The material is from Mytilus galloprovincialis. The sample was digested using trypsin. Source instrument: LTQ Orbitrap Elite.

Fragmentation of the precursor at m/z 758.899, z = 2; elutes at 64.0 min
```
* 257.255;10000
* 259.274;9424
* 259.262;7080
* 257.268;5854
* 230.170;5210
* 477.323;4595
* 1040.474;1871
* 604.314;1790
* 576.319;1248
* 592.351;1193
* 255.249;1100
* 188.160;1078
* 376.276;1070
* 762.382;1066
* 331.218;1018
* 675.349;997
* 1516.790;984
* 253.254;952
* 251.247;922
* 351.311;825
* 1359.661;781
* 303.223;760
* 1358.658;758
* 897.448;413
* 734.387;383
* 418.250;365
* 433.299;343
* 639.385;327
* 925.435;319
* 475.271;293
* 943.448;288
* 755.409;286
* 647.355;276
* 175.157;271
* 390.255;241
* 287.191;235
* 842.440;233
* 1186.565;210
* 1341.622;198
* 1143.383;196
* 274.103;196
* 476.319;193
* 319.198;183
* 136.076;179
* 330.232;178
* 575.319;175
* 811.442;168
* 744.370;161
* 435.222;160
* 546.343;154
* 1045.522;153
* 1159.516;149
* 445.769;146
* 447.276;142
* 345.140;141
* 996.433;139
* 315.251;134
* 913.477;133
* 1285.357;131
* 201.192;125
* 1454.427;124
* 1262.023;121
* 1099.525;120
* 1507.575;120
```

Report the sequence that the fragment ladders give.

Converting the precursor at m/z 758.899 (2+) to neutral mass gives 1515.783 Da.

The y ions, taken from the C-terminus, build up from water plus a proton (19.018):
y1 376.276: +357.258 = K(+229.16)
y2 477.323: +101.047 = T
y3 592.351: +115.028 = tentatively D
y4 755.409: +163.058 = Y
y5 842.440: +87.031 = S
y6 913.477: +71.037 = A
Spacing between the final y ion and MH+: 603.31 = an unread stretch

Here is the b series, read from the N-terminus and starting from a proton (1.007):
b1 331.218: +330.211 = T with the terminal +229.16
b2 418.250: +87.032 = S
b3 475.271: +57.021 = G
b4 604.314: +129.043 = E
b5 675.349: +71.035 = A
b6 762.382: +87.033 = S
b8 1040.474: +278.092 = a gap, perhaps D + Y, or F + M, or M + M(+15.99)
From: last b ion; to: whole peptide (MH+ - H2O); difference: 458.31 = a gap, perhaps K(+229.16) + T

Reading, N- to C-terminus: (+229.16)-TSGEASY[115.028]TK(+229.16) (unresolved stretches are given as masses).

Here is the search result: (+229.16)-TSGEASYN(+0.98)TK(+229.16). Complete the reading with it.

115.028 = N(+0.98) (calculated 115.027)
Calculated mass 1515.782 Da; observed 1515.783 Da.

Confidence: 99%
Identified fragments: 136.076 -> imm. Y, 230.170 -> intact tag, 274.103 -> internal SGE, 303.223 -> a1+, 331.218 -> b1+, 345.140 -> internal SGEA, 376.276 -> y1+, 390.255 -> a2+, 418.250 -> b2+, 447.276 -> a3+, 475.271 -> b3+, 477.323 -> y2+, 575.319 -> y3-NH3+, 576.319 -> a4+, 592.351 -> y3+, 604.314 -> b4+, 647.355 -> a5+, 675.349 -> b5+, 734.387 -> a6+, 744.370 -> b6-H2O+, 755.409 -> y4+, 762.382 -> b6+, 842.440 -> y5+, 913.477 -> y6+, 1040.474 -> b8+, 1516.790 -> prec+